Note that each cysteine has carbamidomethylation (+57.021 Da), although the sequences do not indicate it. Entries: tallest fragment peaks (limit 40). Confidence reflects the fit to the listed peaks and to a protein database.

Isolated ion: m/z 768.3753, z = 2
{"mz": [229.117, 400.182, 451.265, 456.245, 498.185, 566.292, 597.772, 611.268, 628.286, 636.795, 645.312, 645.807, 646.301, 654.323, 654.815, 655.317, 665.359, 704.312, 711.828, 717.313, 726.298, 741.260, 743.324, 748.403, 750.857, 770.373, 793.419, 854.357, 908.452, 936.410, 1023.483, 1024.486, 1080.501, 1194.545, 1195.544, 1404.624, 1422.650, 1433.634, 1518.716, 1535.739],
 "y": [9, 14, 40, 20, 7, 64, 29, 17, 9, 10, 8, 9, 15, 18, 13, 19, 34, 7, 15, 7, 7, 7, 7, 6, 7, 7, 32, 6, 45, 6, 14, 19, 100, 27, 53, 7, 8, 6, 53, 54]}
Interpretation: LDLNGDDQVDYLR, very high
Molecular formula: C65H102N18O25
Calculated mass: 1534.7264 Da
Precursor mass error: +6.3 ppm
Matched intensity: 71%
Termini: one end was not made by the enzyme
Order not shown by the fragments: Y11-R13
Peaks accounted for: 229.117 -> b2 | 400.182 -> internal DLNG | 451.265 -> y3 | 456.245 -> b4 | 566.292 -> y4 | 597.772 -> y10^2+ | 611.268 -> b6-NH3 | 628.286 -> b6 | 645.312 -> y11-H2O^2+ | 645.807 -> y11-NH3^2+ | 654.323 -> y11^2+ | 665.359 -> y5 | 711.828 -> y12^2+ | 726.298 -> b7-NH3 | 743.324 -> b7 | 793.419 -> y6 | 854.357 -> b8-NH3 | 908.452 -> y7 | 1023.483 -> y8 | 1080.501 -> y9 | 1194.545 -> y10 | 1404.624 -> y12-H2O | 1422.650 -> y12 | 1535.739 -> precursor

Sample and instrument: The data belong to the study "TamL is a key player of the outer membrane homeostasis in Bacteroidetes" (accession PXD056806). The specimen is from Flavobacterium johnsoniae. Recorded for this sample: medium: CYE medium. Proteins were proteolysed with trypsin. The spectra were recorded on timsTOF Pro.